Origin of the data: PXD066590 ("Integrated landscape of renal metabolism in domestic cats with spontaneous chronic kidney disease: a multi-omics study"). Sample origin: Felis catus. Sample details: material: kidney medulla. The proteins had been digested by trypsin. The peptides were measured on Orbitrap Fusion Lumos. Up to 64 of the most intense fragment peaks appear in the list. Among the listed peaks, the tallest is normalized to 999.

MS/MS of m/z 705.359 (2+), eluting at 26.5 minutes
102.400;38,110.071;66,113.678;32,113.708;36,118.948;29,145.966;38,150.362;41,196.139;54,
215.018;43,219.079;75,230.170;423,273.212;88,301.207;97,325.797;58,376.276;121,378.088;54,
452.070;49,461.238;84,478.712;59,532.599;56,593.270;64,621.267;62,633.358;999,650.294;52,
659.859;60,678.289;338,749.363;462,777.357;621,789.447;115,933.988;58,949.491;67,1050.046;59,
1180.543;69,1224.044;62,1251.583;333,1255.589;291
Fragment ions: y1 = 376.276, y3 = 633.358, y5 = 789.447, b1 = 301.207, b2 = 461.238, b3 = 621.267, b4 = 678.289, b5 = 777.357, a1 = 273.212, a3 = 593.270, a4 = 650.294, a5 = 749.363, internal C[Carbamidomethyl]C[Carbamidomethyl]G = 378.088, whole tag = 230.170
Match: [TMT6plex]-AC[Carbamidomethyl]C[Carbamidomethyl]GVPC[Carbamidomethyl]K[TMT6plex] (confident, 99%)
Chemical formula: C52[13C]8H102N14[15N]2O16S3
Calculated mass: 1408.7031 Da
Matched intensity: 68%
Bond coverage: 6 of 7
Residues the ladder does not order: P6-C7